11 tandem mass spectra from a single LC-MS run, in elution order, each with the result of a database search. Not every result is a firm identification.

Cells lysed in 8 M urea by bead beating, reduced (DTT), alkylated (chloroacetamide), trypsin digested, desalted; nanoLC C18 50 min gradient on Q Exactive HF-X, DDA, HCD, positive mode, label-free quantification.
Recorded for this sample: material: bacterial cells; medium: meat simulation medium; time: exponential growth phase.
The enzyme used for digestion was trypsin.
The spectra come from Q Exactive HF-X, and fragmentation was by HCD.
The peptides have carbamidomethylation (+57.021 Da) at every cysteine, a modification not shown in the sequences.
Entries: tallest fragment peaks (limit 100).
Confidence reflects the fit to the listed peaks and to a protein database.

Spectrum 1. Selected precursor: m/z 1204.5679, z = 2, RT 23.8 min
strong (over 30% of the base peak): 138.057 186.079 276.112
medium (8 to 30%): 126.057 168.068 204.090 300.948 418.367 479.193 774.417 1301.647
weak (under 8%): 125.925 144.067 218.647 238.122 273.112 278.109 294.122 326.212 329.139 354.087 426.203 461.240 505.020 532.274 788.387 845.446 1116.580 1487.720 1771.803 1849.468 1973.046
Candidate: unidentified

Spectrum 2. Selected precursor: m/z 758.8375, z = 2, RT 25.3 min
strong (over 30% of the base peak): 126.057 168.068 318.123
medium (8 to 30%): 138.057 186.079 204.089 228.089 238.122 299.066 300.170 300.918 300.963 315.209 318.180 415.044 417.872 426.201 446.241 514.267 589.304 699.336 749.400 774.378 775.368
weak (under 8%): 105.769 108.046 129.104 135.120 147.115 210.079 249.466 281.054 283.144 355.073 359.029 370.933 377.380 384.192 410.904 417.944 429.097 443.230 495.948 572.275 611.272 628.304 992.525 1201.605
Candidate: no reliable match

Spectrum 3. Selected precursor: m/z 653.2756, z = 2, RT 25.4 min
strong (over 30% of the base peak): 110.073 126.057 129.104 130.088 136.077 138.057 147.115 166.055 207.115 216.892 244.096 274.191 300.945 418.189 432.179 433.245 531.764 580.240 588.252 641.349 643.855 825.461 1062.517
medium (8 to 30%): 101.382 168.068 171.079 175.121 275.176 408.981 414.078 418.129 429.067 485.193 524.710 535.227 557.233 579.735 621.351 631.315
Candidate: no peptide assigned

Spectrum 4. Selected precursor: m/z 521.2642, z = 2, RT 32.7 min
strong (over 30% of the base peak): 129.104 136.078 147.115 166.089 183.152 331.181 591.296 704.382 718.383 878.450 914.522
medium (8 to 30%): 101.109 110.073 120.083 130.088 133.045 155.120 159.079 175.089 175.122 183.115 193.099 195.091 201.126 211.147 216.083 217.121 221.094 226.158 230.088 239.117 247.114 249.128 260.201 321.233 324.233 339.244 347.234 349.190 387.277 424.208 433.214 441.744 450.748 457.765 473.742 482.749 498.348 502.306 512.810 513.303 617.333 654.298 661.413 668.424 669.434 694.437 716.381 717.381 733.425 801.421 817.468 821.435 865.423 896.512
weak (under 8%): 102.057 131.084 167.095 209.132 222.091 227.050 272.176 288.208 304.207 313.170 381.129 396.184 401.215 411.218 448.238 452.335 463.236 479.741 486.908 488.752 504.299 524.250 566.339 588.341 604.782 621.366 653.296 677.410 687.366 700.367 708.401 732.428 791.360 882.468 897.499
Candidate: YGCSNLTVK
How sure: 0.75
Other contenders: none
Interpreted peaks: y1-H2O at 129.104; Y immonium at 136.078; y1 at 147.115; y8 at 878.450; y1-NH3 at 130.088; C(cam) immonium at 133.045; y7 at 821.435; b2 at 221.094; a2 at 193.099; K immonium at 101.109; y3 at 347.234; y7^2+ at 411.218; b3 at 381.129

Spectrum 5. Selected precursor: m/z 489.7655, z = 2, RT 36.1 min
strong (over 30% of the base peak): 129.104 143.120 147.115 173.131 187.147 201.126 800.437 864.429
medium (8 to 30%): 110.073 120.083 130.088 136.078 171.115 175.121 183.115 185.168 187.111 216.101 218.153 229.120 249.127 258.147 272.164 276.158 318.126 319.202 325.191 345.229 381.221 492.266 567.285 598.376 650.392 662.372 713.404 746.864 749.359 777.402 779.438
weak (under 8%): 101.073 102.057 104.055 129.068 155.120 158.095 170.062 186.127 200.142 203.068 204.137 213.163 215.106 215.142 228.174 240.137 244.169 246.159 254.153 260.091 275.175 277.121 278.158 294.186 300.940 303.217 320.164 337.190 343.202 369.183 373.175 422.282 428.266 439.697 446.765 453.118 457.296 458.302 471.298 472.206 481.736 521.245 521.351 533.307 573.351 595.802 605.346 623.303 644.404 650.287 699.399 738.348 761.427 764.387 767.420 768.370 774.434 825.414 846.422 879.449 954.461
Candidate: not identified

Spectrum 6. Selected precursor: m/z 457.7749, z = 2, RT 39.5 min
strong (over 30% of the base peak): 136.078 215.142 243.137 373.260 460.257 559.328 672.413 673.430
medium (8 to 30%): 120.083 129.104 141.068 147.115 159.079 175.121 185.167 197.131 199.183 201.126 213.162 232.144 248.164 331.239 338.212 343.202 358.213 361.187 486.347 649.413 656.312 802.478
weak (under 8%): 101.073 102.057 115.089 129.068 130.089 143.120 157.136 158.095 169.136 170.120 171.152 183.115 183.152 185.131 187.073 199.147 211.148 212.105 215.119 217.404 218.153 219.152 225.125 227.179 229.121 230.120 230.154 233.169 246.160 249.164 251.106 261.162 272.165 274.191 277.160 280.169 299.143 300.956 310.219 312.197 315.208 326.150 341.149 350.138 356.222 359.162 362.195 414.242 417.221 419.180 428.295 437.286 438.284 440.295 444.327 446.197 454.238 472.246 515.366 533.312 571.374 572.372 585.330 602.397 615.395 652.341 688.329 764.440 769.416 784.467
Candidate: EIIVVEGR
How sure: 0.95
Other contenders: none
Interpreted peaks: a2 at 215.142; y5 at 559.328; y4 at 460.257; y6 at 672.413; b2 at 243.137; y2 at 232.144; y3 at 361.187; IV-CO internal at 185.167; y1 at 175.121; b3-H2O at 338.212; IV internal at 213.162; VE-CO internal at 201.126; EG-CO internal at 159.079; II-CO internal at 199.183; EG internal at 187.073; a1 at 102.057; b2-H2O at 225.125; b3 at 356.222; VE internal at 229.121; y1-NH3 at 158.095; VV internal at 199.147; b4-H2O at 437.286; II internal at 227.179; VV-CO internal at 171.152; y5^2+ at 280.169; y2-NH3 at 215.119
Likely co-fragmented peptide: IEASAIIAK, charge 2, m/z 458.29; its peaks: y1 at 147.115; y2 at 218.153; y3 at 331.239; y4 at 444.327; b5 at 472.246; y5 at 515.366; b6 at 585.330; y6 at 602.397; y7 at 673.430; y8 at 802.478

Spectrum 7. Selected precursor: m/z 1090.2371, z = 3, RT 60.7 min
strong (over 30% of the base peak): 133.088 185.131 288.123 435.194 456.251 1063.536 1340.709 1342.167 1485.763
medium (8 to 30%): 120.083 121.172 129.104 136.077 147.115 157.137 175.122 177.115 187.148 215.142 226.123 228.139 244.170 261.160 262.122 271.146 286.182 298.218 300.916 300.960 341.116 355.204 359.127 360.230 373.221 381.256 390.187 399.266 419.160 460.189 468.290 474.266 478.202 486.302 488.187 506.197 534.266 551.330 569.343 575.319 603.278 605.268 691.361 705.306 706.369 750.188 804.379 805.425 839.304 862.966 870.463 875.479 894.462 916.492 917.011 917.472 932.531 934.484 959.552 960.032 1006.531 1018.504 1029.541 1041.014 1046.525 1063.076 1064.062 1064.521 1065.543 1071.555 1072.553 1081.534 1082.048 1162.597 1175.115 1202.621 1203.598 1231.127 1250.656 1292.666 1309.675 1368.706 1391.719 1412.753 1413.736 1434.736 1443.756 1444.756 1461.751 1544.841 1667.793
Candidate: no confident match

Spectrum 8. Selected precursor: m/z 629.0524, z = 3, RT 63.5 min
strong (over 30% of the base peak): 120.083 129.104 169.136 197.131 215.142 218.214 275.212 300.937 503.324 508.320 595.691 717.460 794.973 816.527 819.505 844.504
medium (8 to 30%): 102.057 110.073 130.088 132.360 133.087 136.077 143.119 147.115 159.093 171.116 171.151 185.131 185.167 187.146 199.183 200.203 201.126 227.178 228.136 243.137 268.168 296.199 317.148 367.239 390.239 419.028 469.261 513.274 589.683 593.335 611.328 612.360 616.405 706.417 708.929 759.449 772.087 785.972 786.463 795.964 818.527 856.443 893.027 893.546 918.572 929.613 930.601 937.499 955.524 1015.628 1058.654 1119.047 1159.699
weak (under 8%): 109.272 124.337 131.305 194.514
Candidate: none found

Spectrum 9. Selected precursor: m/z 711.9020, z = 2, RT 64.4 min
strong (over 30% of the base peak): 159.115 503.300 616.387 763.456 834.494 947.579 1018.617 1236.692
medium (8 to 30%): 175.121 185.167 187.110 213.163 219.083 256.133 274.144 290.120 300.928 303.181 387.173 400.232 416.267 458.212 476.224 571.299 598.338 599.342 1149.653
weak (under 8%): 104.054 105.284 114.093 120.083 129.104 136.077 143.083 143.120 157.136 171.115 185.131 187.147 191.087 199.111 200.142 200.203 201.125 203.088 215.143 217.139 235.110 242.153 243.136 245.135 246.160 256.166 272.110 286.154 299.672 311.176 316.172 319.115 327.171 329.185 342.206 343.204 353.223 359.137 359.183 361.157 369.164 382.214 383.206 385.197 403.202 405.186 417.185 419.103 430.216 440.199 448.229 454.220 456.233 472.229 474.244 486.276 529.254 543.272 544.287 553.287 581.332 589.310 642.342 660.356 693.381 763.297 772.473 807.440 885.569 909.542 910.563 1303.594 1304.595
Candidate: unknown

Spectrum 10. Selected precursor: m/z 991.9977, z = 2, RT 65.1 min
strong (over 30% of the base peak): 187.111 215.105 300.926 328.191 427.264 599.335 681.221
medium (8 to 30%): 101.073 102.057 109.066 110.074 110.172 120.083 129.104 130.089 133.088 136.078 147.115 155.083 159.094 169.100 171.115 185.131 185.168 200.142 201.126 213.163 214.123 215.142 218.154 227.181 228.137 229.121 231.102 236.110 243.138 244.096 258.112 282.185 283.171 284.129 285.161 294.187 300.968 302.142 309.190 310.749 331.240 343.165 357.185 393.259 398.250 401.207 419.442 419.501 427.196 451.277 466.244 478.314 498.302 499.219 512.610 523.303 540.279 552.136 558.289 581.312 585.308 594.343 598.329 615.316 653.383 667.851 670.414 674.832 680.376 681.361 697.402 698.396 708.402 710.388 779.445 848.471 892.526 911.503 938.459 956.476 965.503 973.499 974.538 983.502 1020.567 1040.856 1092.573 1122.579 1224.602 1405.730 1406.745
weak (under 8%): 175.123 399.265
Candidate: unidentified

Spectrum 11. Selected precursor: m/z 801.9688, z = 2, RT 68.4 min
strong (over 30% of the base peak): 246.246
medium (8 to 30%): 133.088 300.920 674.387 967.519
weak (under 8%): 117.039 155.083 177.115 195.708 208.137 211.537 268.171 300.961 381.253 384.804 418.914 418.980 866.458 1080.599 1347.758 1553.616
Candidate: AAIPGILTSVVFGMAR
How sure: 0.90
Other contenders: none
Interpreted peaks: y9 at 967.519; y13^2+ at 674.387; y10 at 1080.599; y13 at 1347.758; y8 at 866.458